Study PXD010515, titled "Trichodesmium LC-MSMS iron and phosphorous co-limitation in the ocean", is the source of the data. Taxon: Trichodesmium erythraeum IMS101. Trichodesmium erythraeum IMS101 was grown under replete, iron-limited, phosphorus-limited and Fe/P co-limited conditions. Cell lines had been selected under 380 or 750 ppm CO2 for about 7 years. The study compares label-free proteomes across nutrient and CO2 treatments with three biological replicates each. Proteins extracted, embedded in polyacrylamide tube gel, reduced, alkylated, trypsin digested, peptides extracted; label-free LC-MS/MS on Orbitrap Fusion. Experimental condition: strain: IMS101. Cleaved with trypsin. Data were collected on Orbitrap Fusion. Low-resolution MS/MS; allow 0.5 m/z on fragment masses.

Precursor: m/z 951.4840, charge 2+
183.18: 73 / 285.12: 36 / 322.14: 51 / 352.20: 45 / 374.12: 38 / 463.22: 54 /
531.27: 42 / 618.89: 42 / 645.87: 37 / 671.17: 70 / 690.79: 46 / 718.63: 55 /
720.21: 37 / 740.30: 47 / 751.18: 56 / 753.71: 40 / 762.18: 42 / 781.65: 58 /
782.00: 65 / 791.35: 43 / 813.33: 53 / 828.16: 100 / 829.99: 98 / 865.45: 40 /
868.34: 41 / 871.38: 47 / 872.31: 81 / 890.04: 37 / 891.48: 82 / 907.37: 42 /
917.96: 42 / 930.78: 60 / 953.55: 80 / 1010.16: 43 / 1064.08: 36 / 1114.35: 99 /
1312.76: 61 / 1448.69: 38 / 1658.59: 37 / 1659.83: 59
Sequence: NEPIYIDRPEIVDNSK 90%
Calculated mass: 1900.9531 Da
Precursor mass error: +0.2 ppm
Matched intensity: 13%
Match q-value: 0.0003
From protein: Chromosome segregation ATPase-like protein (Tery_1496, Q115P1)
Location: 399-414
Species: Trichodesmium erythraeum
Precursor neutral mass: 1900.953 Da
Fragment annotation:
463.22  y4
1448.69  y12
781.65  y13++
1658.59  y14
829.99  y14++